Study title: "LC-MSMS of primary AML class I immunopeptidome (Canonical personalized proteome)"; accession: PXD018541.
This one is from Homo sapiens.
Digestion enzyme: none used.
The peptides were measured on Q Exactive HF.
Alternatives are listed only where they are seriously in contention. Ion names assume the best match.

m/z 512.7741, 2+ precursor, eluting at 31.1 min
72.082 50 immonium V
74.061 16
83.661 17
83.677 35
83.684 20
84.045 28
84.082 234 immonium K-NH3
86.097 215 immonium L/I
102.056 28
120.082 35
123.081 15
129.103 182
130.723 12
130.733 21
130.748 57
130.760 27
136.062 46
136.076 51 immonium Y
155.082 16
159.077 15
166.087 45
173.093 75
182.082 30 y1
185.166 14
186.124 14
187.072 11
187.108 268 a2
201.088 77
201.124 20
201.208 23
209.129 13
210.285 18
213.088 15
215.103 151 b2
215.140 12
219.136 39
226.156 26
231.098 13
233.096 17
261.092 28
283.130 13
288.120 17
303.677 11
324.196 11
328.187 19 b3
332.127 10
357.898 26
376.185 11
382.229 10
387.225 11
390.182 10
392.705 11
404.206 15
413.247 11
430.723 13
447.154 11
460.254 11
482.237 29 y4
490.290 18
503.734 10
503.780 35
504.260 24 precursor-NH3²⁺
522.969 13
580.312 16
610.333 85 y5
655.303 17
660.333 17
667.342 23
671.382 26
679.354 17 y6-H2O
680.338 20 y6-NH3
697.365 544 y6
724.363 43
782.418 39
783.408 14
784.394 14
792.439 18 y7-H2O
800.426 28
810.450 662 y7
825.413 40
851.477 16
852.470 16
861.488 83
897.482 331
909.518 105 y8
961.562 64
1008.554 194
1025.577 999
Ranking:
* DVISKRSGY: 99%
PTMs: none
Molecular formula: C44H73N13O15
Calculated monoisotopic mass: 1023.5349 Da
Precursor error: -1.2 ppm
Intensity explained: 43%
Bond coverage: 6 of 8
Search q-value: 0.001
From protein: Coenzyme Q-binding protein COQ10 homolog B, mitochondrial (COQ10B, Q9H8M1)
Neutral mass: 1023.534 Da